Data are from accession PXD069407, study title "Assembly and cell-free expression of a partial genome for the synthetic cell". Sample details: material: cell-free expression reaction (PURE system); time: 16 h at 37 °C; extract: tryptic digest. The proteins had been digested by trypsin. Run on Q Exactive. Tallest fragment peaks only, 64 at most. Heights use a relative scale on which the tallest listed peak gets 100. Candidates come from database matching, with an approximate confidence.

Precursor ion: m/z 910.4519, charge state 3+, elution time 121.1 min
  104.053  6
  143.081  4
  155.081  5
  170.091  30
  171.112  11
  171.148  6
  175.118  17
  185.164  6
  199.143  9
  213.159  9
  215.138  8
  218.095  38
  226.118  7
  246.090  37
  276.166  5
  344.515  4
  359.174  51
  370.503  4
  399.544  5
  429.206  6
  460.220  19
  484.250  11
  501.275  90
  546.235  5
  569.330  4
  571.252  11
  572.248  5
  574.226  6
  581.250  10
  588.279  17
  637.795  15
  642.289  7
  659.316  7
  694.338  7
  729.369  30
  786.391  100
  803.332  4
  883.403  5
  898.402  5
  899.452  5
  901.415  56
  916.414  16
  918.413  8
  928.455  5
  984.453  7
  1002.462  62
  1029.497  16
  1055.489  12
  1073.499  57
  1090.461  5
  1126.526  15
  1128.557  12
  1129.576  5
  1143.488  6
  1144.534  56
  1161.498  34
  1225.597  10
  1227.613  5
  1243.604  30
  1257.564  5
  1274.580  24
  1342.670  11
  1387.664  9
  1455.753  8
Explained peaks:
104.053,M immonium
143.081,internal-AA
155.081,internal-GP
171.112,internal-VA
171.148,internal-VV-CO
175.118,y1
185.164,internal-LV-CO
199.143,internal-VV
213.159,internal-LV
215.138,internal-IT
218.095,a2
226.118,internal-PQ
246.090,b2
276.166,y2
359.174,b3
460.220,b4
484.250,y4-NH3
501.275,y4
571.252,b6-NH3
588.279,b6
642.289,b7-NH3
659.316,b7
729.369,y6
786.391,y7
883.403,y8-H2O
901.415,y8
918.413,b9
984.453,y9-H2O
1002.462,y9
1055.489,y10-H2O
1073.499,y10
1090.461,b11
1126.526,y11-H2O
1143.488,b12-H2O
1144.534,y11
1161.498,b12
1225.597,y12-H2O
1243.604,y12
1257.564,b13-NH3
1274.580,b13
1342.670,y13
1387.664,b14
1455.753,y14
Putative peptide: NMITGAAQMDGAILVVAATDGPMPQTR
P(correct): 0.99
Explained intensity: 84%
Backbone bonds with an ion: 20 of 26